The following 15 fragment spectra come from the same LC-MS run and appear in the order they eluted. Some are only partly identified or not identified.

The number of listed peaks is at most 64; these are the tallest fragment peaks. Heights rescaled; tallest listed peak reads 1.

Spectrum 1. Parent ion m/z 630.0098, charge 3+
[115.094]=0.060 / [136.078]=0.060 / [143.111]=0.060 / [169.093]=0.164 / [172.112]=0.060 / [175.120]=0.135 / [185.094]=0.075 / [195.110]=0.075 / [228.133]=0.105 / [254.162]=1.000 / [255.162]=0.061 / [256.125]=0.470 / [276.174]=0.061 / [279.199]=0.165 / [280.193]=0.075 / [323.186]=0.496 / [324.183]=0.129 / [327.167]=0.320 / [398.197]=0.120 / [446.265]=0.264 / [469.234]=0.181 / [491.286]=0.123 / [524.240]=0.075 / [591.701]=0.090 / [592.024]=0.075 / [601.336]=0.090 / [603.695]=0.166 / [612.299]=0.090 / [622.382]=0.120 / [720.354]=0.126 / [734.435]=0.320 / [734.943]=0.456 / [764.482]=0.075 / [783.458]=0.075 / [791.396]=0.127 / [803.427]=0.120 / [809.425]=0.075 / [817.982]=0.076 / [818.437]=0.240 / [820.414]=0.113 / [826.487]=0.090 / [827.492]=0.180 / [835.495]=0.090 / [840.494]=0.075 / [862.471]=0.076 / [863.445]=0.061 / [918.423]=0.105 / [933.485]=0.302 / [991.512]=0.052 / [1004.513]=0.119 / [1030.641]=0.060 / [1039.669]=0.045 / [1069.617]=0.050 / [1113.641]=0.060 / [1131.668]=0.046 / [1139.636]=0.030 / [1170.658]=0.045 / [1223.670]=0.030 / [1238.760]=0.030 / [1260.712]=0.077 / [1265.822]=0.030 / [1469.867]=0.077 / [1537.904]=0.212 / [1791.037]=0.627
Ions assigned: -
Match: not identified

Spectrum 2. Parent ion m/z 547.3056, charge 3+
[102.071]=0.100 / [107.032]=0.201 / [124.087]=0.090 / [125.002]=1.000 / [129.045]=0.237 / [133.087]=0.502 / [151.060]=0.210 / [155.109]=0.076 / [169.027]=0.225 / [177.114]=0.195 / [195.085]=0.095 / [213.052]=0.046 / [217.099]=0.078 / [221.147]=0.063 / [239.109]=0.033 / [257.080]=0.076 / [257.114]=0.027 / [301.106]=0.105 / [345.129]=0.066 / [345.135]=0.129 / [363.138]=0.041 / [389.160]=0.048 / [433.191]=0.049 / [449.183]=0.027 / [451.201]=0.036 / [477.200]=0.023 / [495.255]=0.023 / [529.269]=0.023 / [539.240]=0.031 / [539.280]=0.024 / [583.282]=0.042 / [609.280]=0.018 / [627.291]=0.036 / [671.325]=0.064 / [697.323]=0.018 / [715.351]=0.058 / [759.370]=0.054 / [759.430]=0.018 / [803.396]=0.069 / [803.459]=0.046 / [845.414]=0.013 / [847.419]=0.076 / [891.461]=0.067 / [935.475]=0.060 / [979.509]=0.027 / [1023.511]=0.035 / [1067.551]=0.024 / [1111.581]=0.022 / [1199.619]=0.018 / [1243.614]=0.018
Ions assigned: {"539.280": "b11 2+"}
Match: GDGALTTHARPRFLK, 30%

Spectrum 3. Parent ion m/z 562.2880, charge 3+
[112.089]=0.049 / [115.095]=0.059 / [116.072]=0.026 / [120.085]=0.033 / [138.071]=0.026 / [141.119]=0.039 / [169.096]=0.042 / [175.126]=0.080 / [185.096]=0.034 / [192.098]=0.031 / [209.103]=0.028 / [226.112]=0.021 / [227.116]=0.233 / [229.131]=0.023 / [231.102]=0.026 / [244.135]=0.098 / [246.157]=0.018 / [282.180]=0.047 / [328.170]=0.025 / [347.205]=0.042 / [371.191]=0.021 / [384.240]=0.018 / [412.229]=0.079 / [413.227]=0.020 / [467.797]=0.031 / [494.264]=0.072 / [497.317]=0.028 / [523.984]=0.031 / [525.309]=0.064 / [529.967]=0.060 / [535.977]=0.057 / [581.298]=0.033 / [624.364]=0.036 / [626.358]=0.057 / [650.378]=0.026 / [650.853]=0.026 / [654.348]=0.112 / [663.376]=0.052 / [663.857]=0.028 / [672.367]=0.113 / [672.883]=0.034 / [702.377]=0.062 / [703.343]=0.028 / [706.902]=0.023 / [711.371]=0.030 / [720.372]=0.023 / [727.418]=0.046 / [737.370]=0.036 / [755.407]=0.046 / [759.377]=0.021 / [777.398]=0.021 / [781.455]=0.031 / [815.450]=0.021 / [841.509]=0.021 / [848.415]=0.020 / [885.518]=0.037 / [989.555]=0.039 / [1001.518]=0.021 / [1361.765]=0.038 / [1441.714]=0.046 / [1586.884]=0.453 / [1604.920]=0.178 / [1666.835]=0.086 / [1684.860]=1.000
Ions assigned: {"227.116": "b2-NH3", "672.367": "y12-H3PO4 2+", "654.348": "b6", "244.135": "b2", "412.229": "b4", "494.264": "y4", "525.309": "b5", "626.358": "a6", "1441.714": "y12", "347.205": "y3", "581.298": "y5", "497.317": "a5", "720.372": "y6-NH3", "229.131": "y2-NH3", "246.157": "y2"}
Match: SRPALET(ph)IRSFTAR, 90% or SRPALETIRS(ph)FTAR, 5%
Same sequence; the site is what is uncertain.

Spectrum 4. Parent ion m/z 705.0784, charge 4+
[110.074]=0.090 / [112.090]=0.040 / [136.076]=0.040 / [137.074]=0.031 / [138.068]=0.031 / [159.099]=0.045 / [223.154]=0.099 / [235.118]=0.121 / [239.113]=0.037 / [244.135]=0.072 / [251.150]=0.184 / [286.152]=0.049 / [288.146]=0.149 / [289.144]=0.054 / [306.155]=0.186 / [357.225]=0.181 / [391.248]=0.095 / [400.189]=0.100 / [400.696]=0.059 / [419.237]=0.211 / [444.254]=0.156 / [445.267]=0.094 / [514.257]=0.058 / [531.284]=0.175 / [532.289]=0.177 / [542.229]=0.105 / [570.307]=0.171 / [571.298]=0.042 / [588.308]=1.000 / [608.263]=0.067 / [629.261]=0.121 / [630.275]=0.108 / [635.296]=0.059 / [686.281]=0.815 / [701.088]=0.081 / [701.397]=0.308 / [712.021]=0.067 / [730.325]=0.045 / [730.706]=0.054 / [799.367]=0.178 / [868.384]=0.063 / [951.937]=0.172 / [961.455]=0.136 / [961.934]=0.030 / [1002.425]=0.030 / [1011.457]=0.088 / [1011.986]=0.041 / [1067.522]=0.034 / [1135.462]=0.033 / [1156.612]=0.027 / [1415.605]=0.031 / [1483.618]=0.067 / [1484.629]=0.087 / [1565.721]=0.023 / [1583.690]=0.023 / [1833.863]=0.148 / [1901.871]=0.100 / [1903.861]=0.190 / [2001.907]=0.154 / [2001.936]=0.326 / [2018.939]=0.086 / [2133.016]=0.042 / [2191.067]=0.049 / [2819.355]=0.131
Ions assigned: {"588.308": "y6-H3PO4", "686.281": "y6", "701.397": "y7-H3PO4", "419.237": "b4", "306.155": "b3", "251.150": "int HL", "357.225": "y3-H3PO4", "799.367": "y7", "531.284": "y5-H3PO4", "444.254": "y4-H3PO4", "2001.907": "b19-NH3", "288.146": "b3-H2O", "235.118": "int PH", "629.261": "y5", "630.275": "y17 3+", "542.229": "y4", "400.189": "y7 2+", "223.154": "int HL-CO", "2018.939": "b19", "244.135": "y2-H3PO4", "136.076": "imm. Y", "239.113": "int TH"}
Match: APHLPGNQNNESTHTYASVIGSSLS(ph)R, 85%

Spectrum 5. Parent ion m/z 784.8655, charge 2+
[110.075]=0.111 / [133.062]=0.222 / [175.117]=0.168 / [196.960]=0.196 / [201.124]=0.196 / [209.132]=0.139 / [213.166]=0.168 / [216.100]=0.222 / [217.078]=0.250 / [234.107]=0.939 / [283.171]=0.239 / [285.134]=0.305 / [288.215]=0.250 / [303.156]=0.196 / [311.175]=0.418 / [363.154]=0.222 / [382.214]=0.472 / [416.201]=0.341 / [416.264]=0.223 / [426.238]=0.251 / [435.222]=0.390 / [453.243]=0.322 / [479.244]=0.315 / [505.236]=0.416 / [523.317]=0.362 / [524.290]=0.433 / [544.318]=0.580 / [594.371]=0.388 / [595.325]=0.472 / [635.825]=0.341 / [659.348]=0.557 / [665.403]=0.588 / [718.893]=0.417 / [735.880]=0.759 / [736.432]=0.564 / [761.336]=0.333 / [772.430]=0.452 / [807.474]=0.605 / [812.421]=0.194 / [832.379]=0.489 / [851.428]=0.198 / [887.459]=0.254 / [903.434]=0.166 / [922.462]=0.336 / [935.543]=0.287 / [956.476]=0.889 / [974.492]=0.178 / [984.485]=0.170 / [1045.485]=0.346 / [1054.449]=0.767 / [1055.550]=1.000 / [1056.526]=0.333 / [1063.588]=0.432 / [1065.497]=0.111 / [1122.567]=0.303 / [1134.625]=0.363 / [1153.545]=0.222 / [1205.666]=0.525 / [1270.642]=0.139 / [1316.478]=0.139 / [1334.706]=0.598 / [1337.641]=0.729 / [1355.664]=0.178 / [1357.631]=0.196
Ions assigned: {"1055.550": "y9-H3PO4", "956.476": "y8-H3PO4", "1054.449": "y8", "735.880": "parent-H3PO4 2+", "544.318": "y4", "659.348": "y5", "772.430": "y6", "435.222": "y7-H2O 2+", "635.825": "y11-H3PO4 2+", "887.459": "y7", "416.264": "y3", "1153.545": "y9", "201.124": "b2", "812.421": "b8-H3PO4", "175.117": "y1", "1270.642": "y11-H3PO4"}
Match: ISSQVS(ph)DLDQQLR, 99%

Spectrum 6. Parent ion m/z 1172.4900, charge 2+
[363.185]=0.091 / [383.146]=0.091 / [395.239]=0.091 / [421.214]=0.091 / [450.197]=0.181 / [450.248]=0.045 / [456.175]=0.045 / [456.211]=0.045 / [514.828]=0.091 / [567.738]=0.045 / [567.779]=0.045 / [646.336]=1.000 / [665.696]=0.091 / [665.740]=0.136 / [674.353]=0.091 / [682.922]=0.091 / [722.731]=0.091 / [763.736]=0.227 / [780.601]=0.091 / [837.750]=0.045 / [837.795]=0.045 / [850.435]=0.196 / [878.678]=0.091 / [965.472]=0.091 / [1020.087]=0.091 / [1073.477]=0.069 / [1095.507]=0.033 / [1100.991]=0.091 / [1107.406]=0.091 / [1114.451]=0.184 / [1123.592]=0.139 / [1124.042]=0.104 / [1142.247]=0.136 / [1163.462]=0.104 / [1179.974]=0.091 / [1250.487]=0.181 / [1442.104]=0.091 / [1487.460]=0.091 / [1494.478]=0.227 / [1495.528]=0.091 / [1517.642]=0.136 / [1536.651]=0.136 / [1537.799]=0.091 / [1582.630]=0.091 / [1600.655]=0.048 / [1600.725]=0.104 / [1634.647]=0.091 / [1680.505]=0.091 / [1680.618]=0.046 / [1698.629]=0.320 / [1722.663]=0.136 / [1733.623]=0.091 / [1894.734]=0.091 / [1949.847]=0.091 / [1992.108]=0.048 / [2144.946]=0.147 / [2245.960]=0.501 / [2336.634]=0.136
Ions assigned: {"646.336": "y6", "1698.629": "b15", "850.435": "y8", "1250.487": "b11", "2144.946": "y20-H2O", "1536.651": "y14-H2O", "1163.462": "parent-H2O 2+", "363.185": "y3", "965.472": "y9", "1894.734": "b17", "1073.477": "y20-NH3 2+", "1600.655": "b15-H3PO4", "1680.618": "b15-H2O"}
Match: T(ph)PPVESVESEDEDGFPVSESK, 65% or TPPVESVES(ph)EDEDGFPVSESK, 15% or TPPVES(ph)VESEDEDGFPVSESK, 10%
Same sequence; the site is what is uncertain.

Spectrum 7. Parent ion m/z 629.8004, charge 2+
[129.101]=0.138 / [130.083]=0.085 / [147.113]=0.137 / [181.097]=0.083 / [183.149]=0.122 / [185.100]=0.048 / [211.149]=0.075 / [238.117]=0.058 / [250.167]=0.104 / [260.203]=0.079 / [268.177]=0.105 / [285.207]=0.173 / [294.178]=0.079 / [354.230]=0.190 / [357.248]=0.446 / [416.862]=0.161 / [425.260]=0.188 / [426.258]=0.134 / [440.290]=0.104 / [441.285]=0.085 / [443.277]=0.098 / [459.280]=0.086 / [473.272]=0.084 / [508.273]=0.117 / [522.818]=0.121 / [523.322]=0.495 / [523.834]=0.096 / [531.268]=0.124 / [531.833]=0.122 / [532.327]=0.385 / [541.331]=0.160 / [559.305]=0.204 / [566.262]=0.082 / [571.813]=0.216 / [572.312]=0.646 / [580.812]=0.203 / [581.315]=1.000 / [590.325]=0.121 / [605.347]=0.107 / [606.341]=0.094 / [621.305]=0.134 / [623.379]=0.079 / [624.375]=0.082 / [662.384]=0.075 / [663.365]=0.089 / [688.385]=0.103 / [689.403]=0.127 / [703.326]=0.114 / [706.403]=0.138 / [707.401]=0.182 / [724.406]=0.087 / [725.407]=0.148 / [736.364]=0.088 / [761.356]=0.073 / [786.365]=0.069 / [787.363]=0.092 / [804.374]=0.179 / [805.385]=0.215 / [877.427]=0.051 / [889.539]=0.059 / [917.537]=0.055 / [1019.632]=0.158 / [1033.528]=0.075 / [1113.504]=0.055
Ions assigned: {"357.248": "y3", "580.812": "parent-H3PO4 2+", "354.230": "b3-H3PO4", "425.260": "b4-H3PO4", "804.374": "b7-H3PO4", "285.207": "b2", "541.331": "y5-H3PO4", "129.101": "y1-H2O", "147.113": "y1", "621.305": "y5-H2O", "703.326": "b6-H2O", "268.177": "b2-NH3", "440.290": "y4-H3PO4", "736.364": "y6"}
Match: KRS(ph)APTT(ph)PIK, 85% or KRS(ph)APT(ph)TPIK, 15%
Same sequence; the site is what is uncertain.

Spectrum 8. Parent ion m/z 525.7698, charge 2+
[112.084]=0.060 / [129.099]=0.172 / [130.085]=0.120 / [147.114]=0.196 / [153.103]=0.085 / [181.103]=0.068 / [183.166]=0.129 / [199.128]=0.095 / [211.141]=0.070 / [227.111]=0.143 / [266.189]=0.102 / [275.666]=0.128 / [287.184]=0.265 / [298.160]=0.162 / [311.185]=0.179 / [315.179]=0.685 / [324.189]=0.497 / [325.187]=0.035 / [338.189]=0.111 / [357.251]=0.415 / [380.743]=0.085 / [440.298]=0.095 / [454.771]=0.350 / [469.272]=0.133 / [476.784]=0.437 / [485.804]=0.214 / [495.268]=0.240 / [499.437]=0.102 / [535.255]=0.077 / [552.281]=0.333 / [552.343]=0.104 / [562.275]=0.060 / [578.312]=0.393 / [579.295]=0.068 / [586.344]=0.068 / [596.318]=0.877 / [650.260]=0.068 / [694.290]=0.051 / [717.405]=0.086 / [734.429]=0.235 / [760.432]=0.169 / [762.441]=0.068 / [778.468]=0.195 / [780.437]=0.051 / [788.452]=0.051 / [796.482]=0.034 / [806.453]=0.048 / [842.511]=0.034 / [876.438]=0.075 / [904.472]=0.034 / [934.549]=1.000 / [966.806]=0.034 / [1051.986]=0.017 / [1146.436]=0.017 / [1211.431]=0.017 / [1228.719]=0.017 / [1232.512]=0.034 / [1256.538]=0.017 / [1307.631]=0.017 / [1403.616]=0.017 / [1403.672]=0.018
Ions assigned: {"596.318": "b6-H3PO4", "315.179": "b3", "476.784": "parent-H3PO4 2+", "357.251": "y3", "287.184": "a3", "495.268": "b5-H2O", "147.114": "y1", "227.111": "b2-NH3", "130.085": "y1-NH3", "876.438": "y8-H2O", "694.290": "b6", "806.453": "b8-H3PO4"}
Match: RSAPTT(ph)PIK, 55% or RSAPT(ph)TPIK, 35%
Same sequence; the site is what is uncertain.

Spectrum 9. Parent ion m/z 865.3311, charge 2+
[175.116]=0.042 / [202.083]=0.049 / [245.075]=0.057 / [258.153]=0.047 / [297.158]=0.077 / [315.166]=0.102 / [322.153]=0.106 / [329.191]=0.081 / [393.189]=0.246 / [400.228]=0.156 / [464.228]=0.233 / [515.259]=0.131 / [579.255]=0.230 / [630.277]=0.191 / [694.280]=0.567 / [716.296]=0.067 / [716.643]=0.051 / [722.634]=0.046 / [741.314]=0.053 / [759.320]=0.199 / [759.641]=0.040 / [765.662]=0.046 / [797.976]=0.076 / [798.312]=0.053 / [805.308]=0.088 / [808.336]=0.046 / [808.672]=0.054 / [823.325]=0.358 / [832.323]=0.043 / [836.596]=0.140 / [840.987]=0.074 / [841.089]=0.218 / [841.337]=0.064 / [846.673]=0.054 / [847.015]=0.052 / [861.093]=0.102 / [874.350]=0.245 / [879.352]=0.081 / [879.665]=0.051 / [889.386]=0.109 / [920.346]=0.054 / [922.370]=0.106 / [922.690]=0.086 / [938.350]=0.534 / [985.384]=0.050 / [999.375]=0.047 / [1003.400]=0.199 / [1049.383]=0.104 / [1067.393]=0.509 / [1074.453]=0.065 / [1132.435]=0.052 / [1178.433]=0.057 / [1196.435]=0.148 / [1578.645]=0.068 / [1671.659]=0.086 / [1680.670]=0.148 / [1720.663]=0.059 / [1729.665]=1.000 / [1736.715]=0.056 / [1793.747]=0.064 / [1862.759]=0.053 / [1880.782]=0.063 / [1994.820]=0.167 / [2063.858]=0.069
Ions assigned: -
Match: no reliable match

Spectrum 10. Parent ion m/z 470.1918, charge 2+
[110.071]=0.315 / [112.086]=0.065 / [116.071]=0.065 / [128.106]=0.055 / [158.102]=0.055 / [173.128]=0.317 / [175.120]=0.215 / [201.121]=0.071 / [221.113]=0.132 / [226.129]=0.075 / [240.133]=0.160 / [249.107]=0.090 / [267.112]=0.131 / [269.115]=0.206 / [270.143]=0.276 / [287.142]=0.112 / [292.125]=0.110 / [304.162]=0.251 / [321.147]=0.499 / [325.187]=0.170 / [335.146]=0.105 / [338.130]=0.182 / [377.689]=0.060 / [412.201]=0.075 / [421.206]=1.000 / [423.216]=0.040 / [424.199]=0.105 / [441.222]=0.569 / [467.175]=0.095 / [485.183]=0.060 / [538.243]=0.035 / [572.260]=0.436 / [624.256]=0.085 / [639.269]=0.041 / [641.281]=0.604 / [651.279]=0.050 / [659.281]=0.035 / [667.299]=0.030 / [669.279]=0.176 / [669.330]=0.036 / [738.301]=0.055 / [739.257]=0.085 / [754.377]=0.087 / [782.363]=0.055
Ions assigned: {"421.206": "parent-H3PO4 2+", "641.281": "y5-H3PO4", "441.222": "y3", "321.147": "y5-H3PO4 2+", "572.260": "y4", "173.128": "a2", "110.071": "imm. H", "270.143": "b3-H3PO4", "304.162": "y2", "175.120": "y1", "424.199": "y3-NH3", "754.377": "y6-H3PO4", "739.257": "y5", "201.121": "b2", "112.086": "imm. R-NH3", "377.689": "y6-H3PO4 2+", "423.216": "y3-H2O", "538.243": "b5-H3PO4", "667.299": "b6-H3PO4"}
Match: SLS(ph)MHER, 99%

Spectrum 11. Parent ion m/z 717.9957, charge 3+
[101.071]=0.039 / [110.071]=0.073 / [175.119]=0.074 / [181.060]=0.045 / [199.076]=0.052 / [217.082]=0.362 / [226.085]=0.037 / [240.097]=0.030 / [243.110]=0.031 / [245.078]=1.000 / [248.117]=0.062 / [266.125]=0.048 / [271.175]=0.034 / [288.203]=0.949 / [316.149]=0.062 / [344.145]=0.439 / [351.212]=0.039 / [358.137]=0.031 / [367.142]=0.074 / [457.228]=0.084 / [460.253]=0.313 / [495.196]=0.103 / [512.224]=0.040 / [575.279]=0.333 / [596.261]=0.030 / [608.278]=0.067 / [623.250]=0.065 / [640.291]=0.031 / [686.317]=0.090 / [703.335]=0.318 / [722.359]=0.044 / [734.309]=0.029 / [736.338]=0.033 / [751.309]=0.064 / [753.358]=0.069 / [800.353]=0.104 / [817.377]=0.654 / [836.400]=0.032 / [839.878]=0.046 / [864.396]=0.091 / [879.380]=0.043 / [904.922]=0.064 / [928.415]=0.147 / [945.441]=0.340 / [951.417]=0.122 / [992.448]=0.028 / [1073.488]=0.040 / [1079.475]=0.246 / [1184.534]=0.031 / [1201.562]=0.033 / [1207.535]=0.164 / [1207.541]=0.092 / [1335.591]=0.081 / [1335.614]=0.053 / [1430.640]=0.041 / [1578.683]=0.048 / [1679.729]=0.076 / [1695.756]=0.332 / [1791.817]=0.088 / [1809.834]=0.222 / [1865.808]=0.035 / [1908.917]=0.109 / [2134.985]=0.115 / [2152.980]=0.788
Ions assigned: -
Match: no peptide assigned

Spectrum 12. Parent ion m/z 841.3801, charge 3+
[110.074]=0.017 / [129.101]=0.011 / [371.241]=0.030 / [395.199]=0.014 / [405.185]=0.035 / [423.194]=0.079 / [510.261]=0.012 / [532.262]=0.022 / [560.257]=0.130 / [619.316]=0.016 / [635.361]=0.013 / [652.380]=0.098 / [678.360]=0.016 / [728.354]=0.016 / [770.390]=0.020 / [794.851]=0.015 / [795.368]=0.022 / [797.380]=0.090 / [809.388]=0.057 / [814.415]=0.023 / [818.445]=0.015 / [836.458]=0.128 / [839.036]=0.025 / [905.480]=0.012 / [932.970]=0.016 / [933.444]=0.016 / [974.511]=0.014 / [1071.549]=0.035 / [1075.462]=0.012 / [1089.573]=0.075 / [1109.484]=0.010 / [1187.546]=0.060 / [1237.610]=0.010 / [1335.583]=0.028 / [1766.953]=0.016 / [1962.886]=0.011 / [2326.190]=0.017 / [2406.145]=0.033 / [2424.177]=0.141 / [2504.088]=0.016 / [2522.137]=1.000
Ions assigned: {"2522.137": "parent", "560.257": "b5", "836.458": "y8", "652.380": "y6", "797.380": "b8-H3PO4", "423.194": "b4", "1089.573": "y11-H3PO4", "1187.546": "y11", "405.185": "b4-H2O", "371.241": "y3", "1335.583": "b13", "532.262": "a5", "728.354": "b7", "619.316": "b13-H3PO4 2+", "932.970": "y19-H3PO4 2+", "794.851": "b16-H3PO4 2+", "818.445": "y8-H2O", "635.361": "y6-NH3", "905.480": "y9-H3PO4", "1962.886": "y19", "1237.610": "b13-H3PO4"}
Match: (ac)-AATHHPAS(ph)PTGGKPSS(ph)PSPPSPVR, 85%

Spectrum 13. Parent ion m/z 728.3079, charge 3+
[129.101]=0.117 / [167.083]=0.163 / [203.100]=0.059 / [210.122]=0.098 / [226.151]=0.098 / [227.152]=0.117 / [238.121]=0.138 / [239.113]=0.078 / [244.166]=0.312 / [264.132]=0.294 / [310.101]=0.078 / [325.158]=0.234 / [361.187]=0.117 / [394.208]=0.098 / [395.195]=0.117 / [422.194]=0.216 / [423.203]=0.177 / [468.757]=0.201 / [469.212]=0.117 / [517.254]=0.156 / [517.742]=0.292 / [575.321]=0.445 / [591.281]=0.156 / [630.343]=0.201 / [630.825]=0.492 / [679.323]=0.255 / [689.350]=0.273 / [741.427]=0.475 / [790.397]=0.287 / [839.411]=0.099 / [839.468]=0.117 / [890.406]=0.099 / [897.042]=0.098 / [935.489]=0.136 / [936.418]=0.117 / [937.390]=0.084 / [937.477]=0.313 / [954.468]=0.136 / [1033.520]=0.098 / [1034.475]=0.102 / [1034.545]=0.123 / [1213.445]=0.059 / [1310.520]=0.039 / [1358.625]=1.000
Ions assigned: -
Match: unidentified

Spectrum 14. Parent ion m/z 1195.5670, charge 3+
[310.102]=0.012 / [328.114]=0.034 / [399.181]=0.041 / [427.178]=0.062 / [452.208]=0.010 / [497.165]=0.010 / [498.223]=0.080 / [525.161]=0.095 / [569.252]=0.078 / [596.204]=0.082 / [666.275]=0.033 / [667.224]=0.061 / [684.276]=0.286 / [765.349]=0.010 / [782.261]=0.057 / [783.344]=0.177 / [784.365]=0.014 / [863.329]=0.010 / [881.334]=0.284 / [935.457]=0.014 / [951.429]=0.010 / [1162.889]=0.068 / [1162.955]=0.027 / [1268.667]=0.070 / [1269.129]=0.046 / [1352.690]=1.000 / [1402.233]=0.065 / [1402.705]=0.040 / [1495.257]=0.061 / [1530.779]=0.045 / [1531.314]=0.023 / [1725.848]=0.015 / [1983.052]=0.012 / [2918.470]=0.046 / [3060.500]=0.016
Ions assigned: {"1352.690": "y28 2+", "684.276": "b7-H3PO4", "881.334": "b8", "783.344": "b8-H3PO4", "525.161": "b4", "596.204": "b5", "498.223": "b5-H3PO4", "569.252": "b6-H3PO4", "1268.667": "y26 2+", "1402.233": "y29 2+", "427.178": "b4-H3PO4", "1495.257": "y31 2+", "667.224": "b6", "782.261": "b7", "2918.470": "y30", "1530.779": "y32 2+", "328.114": "b3-H3PO4", "3060.500": "y32", "951.429": "b10-H3PO4", "497.165": "a4", "863.329": "b8-H2O"}
Match: (ac)-S(ph)TDVAADVPAPEVEVAADPVVETTAEAAAGDAKPAK, 30% or (ac)-ST(ph)DVAADVPAPEVEVAADPVVETTAEAAAGDAKPAK, 25%
Same sequence; the site is what is uncertain.

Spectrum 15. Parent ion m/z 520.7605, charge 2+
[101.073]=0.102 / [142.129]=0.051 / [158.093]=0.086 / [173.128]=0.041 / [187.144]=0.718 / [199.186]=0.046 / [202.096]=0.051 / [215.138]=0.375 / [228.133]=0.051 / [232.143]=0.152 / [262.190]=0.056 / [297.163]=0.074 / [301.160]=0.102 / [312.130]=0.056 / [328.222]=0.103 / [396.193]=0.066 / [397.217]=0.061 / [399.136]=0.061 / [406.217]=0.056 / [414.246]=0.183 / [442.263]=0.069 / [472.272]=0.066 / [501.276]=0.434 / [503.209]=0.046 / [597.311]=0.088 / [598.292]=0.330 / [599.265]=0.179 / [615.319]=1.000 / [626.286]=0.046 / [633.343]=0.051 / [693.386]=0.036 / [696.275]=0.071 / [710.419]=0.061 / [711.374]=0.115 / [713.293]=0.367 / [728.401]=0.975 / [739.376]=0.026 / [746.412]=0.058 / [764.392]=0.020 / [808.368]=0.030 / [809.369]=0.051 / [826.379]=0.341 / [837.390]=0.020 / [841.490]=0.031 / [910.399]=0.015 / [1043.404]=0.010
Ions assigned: {"615.319": "y6-H3PO4", "728.401": "y7-H3PO4", "187.144": "a2", "501.276": "y5-H3PO4", "215.138": "b2", "713.293": "y6", "826.379": "y7", "414.246": "y4-H3PO4", "232.143": "y2", "328.222": "b3", "301.160": "y3-H3PO4", "158.093": "y1-NH3", "696.275": "y6-NH3", "442.263": "b4", "399.136": "y3", "809.369": "b7", "228.133": "int IN", "841.490": "y8-H3PO4", "808.368": "y7-H2O"}
Match: TLINSIS(ph)GR, 99%

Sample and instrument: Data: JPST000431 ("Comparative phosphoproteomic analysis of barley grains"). The study asks how abscisic acid signalling through protein phosphorylation changes during after-ripening, when barley seed dormancy is lost. Phosphoproteomes of embryos from barley grains were compared. Recorded for this sample: organism: Hordeum vulgare; material: seed embryo; extract: phosphopeptide enrichment (HAMMOC). The proteins underwent trypsin digestion. Measured on TripleTOF 5600.